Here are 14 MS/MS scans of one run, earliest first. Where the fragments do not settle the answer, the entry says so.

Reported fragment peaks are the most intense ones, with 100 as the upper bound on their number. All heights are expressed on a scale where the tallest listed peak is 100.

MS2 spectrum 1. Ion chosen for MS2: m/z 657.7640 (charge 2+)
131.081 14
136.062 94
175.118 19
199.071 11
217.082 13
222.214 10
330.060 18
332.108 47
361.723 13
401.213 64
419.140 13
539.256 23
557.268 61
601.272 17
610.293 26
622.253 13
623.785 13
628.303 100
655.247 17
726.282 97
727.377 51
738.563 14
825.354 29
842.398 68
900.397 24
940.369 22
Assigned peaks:
| m/z | ion |
|---|---|
| 175.118 | y1 |
| 401.213 | y3 |
| 655.247 | y5 |
| 726.282 | y6 |
| 825.354 | y7 |
| 940.369 | y8 |
| 622.253 | y11(2+) |
| 557.268 | y5-H3PO4 |
| 628.303 | y6-H3PO4 |
| 727.377 | y7-H3PO4 |
| 842.398 | y8-H3PO4 |
| 131.081 | a2 |
| 199.071 | int. SE-H2O |
| 217.082 | int. SE |
| 332.108 | int. SED |
| 419.140 | int. SSED |
Assignment: ASSEDVASS[Phospho]PER, 0.90; ASSEDVAS[Phospho]SPER, 0.05
Formula: C48H80N15O26P
Matched intensity: 72%
Protein: Leucine-rich melanocyte differentiation-associated protein (LRMDA, Q9H2I8)

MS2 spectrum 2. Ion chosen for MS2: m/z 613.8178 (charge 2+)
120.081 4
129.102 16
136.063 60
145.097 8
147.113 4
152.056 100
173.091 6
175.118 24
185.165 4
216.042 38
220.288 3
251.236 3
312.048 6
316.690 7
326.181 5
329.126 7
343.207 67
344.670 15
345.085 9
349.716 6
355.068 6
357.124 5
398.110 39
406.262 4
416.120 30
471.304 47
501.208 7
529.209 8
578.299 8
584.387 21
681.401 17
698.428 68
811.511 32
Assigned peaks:
| m/z | ion |
|---|---|
| 175.118 | y1 |
| 343.207 | y3 |
| 471.304 | y4 |
| 584.387 | y5 |
| 698.428 | y6 |
| 349.716 | y6(2+) |
| 811.511 | y7 |
| 406.262 | y7(2+) |
| 578.299 | y9(2+) |
| 173.091 | b2 |
| 416.120 | b3 |
| 529.209 | b4 |
| 326.181 | y3-NH3 |
| 681.401 | y6-NH3 |
| 398.110 | b3-H2O |
| 145.097 | a2 |
| 501.208 | a4 |
| 345.085 | int. TY[Phospho] |
| 216.042 | imm. Y(ph) |
Assignment: ATY[Phospho]INLKPAR, 0.98
Formula: C52H88N15O17P
Matched intensity: 65%
Protein: CUE domain-containing protein 2 (CUEDC2, Q9H467)

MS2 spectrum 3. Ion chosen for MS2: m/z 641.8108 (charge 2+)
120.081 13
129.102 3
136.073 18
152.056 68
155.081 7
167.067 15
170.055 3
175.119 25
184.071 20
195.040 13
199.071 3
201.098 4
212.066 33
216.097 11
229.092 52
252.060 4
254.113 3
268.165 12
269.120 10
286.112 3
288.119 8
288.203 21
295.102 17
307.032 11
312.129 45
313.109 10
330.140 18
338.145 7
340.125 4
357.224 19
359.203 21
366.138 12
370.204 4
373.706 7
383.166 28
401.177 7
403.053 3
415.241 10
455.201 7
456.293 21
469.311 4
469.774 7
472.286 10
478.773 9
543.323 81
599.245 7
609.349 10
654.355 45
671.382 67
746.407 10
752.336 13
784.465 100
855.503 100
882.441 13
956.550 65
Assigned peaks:
| m/z | ion |
|---|---|
| 175.119 | y1 |
| 288.203 | y2 |
| 455.201 | y3 |
| 882.441 | y7 |
| 229.092 | b2 |
| 330.140 | b3 |
| 401.177 | b4 |
| 357.224 | y3-H3PO4 |
| 456.293 | y4-H3PO4 |
| 543.323 | y5-H3PO4 |
| 671.382 | y6-H3PO4 |
| 752.336 | y6-NH3 |
| 784.465 | y7-H3PO4 |
| 855.503 | y8-H3PO4 |
| 956.550 | y9-H3PO4 |
| 212.066 | b2-NH3 |
| 312.129 | b3-H2O |
| 383.166 | b4-H2O |
| 201.098 | a2 |
| 216.097 | int. NT |
Assignment: NNTALQSVS[Phospho]LR, 0.99
Formula: C49H88N17O21P
Matched intensity: 64%
Protein: Rho guanine nucleotide exchange factor 2 (ARHGEF2, Q92974)

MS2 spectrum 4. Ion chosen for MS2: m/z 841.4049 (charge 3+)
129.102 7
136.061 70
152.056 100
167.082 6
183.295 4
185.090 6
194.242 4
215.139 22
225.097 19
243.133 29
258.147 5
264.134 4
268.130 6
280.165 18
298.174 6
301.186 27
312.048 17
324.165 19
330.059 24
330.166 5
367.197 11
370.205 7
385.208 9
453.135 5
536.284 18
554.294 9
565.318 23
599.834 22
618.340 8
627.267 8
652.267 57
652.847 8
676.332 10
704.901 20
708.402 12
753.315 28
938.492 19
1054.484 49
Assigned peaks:
| m/z | ion |
|---|---|
| 708.402 | y6 |
| 565.318 | y10(2+) |
| 225.097 | b2 |
| 324.165 | b3 |
| 627.267 | b6 |
| 129.102 | y1-H2O |
| 599.834 | y11-H3PO4(2+) |
| 704.901 | y13-H3PO4(2+) |
Assignment: SHVSSEPYEPIS[Phospho]PPQVPVVHEK, 0.90
Formula: C110H169N28O38P
Matched intensity: 18%
Protein: Nuclear receptor corepressor 1 (NCOR1, O75376)

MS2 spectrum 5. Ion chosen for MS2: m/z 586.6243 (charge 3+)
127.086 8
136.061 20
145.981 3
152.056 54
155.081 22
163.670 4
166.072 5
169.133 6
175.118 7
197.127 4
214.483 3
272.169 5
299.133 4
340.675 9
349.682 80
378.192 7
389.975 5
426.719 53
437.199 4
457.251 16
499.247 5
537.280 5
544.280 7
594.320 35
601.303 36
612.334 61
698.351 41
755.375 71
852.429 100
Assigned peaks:
| m/z | ion |
|---|---|
| 175.118 | y1 |
| 457.251 | y4 |
| 544.280 | y5 |
| 601.303 | y6 |
| 698.351 | y7 |
| 349.682 | y7(2+) |
| 755.375 | y8 |
| 378.192 | y8(2+) |
| 852.429 | y9 |
| 426.719 | y9(2+) |
| 340.675 | y7-H2O(2+) |
| 499.247 | b5-H3PO4 |
| 612.334 | b6-H3PO4 |
| 127.086 | int. PG-CO |
| 155.081 | int. PG |
| 169.133 | int. PV-CO |
| 197.127 | int. PV |
| 299.133 | int. GPGS |
Assignment: ISQTS[Phospho]LPVPGPGSGPQR, 0.55; IS[Phospho]QTSLPVPGPGSGPQR, 0.25; ISQT[Phospho]SLPVPGPGSGPQR, 0.15
Protein: Isoform 2 of Ribosomal protein S6 kinase alpha-1 (RPS6KA1, Q15418-2)

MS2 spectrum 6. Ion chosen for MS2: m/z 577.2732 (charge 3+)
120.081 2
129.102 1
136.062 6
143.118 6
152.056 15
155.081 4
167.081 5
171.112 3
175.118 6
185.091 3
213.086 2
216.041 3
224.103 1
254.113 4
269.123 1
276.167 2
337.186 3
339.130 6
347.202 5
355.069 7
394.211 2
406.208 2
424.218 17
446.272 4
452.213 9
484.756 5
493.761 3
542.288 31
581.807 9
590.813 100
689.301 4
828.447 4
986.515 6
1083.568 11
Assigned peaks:
| m/z | ion |
|---|---|
| 175.118 | y1 |
| 828.447 | y7 |
| 986.515 | y9 |
| 493.761 | y9(2+) |
| 1083.568 | y10 |
| 542.288 | y10(2+) |
| 590.813 | y11(2+) |
| 406.208 | y7-NH3(2+) |
| 484.756 | y9-H2O(2+) |
| 581.807 | y11-H2O(2+) |
| 339.130 | b4-H3PO4 |
| 452.213 | b5-H3PO4 |
| 143.118 | int. GI-CO |
| 155.081 | int. PG |
| 167.081 | int. PS-H2O |
| 171.112 | int. GI |
| 185.091 | int. PS |
| 120.081 | imm. F |
Assignment: DS[Phospho]PGIPPSAGAHQLFR, 0.90
Formula: C73H113N22O25P
Matched intensity: 74%
Protein: Ribosomal protein S6 kinase alpha-1 (RPS6KA1, Q15418)

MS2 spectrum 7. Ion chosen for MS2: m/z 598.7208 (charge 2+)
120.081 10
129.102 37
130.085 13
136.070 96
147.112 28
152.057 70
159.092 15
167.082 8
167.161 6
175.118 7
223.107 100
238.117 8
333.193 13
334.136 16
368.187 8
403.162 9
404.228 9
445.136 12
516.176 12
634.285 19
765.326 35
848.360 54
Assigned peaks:
| m/z | ion |
|---|---|
| 147.112 | y1 |
| 333.193 | y2 |
| 404.228 | y3 |
| 634.285 | y5 |
| 765.326 | y6 |
| 129.102 | y1-H2O |
| 130.085 | y1-NH3 |
| 848.360 | y7-H3PO4 |
| 334.136 | b3-H3PO4 |
| 223.107 | a2 |
| 159.092 | imm. W |
Assignment: SYT[Phospho]MDDAWK, 0.90; S[Phospho]YTMDDAWK, 0.10
Formula: C49H70N11O20PS
Matched intensity: 58%
Protein: LIM domain only protein 7 (LMO7, Q8WWI1)

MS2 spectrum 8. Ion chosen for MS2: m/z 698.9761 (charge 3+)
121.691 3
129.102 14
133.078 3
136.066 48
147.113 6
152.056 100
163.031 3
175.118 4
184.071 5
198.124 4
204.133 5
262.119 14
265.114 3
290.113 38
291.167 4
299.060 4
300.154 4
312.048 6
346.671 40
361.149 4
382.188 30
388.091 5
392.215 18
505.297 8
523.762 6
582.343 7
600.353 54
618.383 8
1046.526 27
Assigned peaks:
| m/z | ion |
|---|---|
| 147.113 | y1 |
| 204.133 | y2 |
| 291.167 | y3 |
| 392.215 | y4 |
| 505.297 | y5 |
| 618.383 | y6 |
| 388.091 | b3 |
| 129.102 | y1-H2O |
| 290.113 | b3-H3PO4 |
| 361.149 | b4-H3PO4 |
| 300.154 | int. GEL |
Assignment: S[Phospho]GYAFAHQEGYGELITSGK, 0.85
Formula: C90H132N23O33P
Matched intensity: 24%
Protein: Probable phospholipid-transporting ATPase IM (ATP8B4, Q8TF62)

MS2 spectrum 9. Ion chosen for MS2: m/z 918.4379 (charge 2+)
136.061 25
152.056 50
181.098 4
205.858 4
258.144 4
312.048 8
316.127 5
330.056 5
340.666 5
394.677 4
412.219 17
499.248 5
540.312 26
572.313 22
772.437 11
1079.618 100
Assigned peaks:
| m/z | ion |
|---|---|
| 572.313 | y6 |
| 772.437 | y8 |
| 1079.618 | y11 |
| 540.312 | y11(2+) |
| 412.219 | b5-H3PO4 |
| 499.248 | b6-H3PO4 |
Assignment: S[Phospho]LSAASC[Carbamidomethyl]PPISLPAAASR, 0.55; SLS[Phospho]AASC[Carbamidomethyl]PPISLPAAASR, 0.25; SLSAAS[Phospho]C[Carbamidomethyl]PPISLPAAASR, 0.10
Protein: Glycine--tRNA ligase (GARS1, P41250)

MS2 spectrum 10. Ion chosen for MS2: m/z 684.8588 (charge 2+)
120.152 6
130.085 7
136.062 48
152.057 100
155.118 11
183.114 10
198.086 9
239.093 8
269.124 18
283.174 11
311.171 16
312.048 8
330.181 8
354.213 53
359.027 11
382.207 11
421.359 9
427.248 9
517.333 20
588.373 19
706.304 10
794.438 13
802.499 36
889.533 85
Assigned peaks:
| m/z | ion |
|---|---|
| 517.333 | y5 |
| 588.373 | y6 |
| 802.499 | y8 |
| 889.533 | y9 |
| 130.085 | y1-NH3 |
| 269.124 | b4-H3PO4 |
| 382.207 | b5-H3PO4 |
Assignment: AGAS[Phospho]ISTLAGLSLK, 0.90
Formula: C56H102N15O22P
Matched intensity: 36%
Protein: Dynactin subunit 4 (DCTN4, Q9UJW0)

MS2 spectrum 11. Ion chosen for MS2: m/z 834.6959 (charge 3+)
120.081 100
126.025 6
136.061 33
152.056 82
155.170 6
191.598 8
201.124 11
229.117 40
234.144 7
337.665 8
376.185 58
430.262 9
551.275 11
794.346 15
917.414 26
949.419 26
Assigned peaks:
| m/z | ion |
|---|---|
| 234.144 | y2 |
| 430.262 | y4 |
| 229.117 | b2 |
| 376.185 | b3 |
| 201.124 | a2 |
| 120.081 | imm. F |
Assignment: LDFLPEM[Oxidation]MVDHC[Carbamidomethyl]SLNSS[Phospho]PVSK, 0.35; LDFLPEM[Oxidation]MVDHC[Carbamidomethyl]SLNS[Phospho]SPVSK, 0.10; LDFLPEMM[Oxidation]VDHC[Carbamidomethyl]S[Phospho]LNSSPVSK, 0.05; LDFLPEM[Oxidation]MVDHC[Carbamidomethyl]S[Phospho]LNSSPVSK, 0.05

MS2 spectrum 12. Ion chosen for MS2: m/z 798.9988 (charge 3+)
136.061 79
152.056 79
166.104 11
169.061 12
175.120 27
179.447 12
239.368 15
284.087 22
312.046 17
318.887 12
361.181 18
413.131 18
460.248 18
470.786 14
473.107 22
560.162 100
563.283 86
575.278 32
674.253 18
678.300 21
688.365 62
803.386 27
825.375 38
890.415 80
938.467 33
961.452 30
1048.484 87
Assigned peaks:
| m/z | ion |
|---|---|
| 175.120 | y1 |
| 361.181 | y3 |
| 460.248 | y4 |
| 575.278 | y5 |
| 688.365 | y6 |
| 803.386 | y7 |
| 890.415 | y8 |
| 961.452 | y9 |
| 1048.484 | y10 |
Assignment: S[Phospho]QSSSLLDMGNM[Oxidation]SASDLDVADR, 0.35; S[Phospho]QSSSLLDM[Oxidation]GNMSASDLDVADR, 0.30; SQSSS[Phospho]LLDM[Oxidation]GNMSASDLDVADR, 0.10; SQSS[Phospho]SLLDM[Oxidation]GNMSASDLDVADR, 0.10

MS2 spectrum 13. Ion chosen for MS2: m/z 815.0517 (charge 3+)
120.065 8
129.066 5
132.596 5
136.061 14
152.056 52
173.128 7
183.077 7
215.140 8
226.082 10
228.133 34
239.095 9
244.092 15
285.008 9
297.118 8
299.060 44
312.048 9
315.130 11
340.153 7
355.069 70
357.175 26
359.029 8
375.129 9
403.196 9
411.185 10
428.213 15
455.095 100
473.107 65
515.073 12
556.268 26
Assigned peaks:
| m/z | ion |
|---|---|
| 120.065 | y1 |
| 228.133 | b2 |
| 357.175 | b3 |
| 428.213 | b4 |
| 556.268 | b5 |
| 215.140 | y2-H2O |
| 411.185 | b4-NH3 |
| 297.118 | int. NEA-H2O |
| 315.130 | int. NEA |
Assignment: LNEAQPSTIATSMRDS[Phospho]LIDSLT, 0.15; LNEAQPSTIATS[Phospho]MRDSLIDSLT, 0.15; LNEAQPSTIATSMRDSLIDS[Phospho]LT, 0.10; LNEAQPS[Phospho]TIATSMRDSLIDSLT, 0.10

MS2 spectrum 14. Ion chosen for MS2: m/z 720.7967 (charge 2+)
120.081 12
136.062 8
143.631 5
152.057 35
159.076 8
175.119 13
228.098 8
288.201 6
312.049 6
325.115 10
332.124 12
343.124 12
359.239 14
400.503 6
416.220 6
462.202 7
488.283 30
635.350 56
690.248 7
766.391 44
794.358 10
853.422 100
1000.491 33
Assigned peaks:
| m/z | ion |
|---|---|
| 175.119 | y1 |
| 288.201 | y2 |
| 359.239 | y3 |
| 488.283 | y4 |
| 635.350 | y5 |
| 766.391 | y6 |
| 853.422 | y7 |
| 1000.491 | y8 |
| 159.076 | b2 |
| 228.098 | b3-H3PO4 |
| 343.124 | b4-H3PO4 |
| 120.081 | imm. F |
Assignment: TGS[Phospho]DFSMFEALR, 0.95; T[Phospho]GSDFSMFEALR, 0.05
Formula: C59H90N15O23PS
Matched intensity: 75%
Protein: Pericentriolar material 1 protein (PCM1, Q15154)

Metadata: Taxon: Homo sapiens. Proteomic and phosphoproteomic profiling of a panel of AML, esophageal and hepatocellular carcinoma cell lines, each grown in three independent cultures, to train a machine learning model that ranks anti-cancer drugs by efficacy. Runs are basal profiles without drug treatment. Sample conditions: material: cancer cell line. Proteolysis was carried out with trypsin. The instrument used was Q Exactive Plus.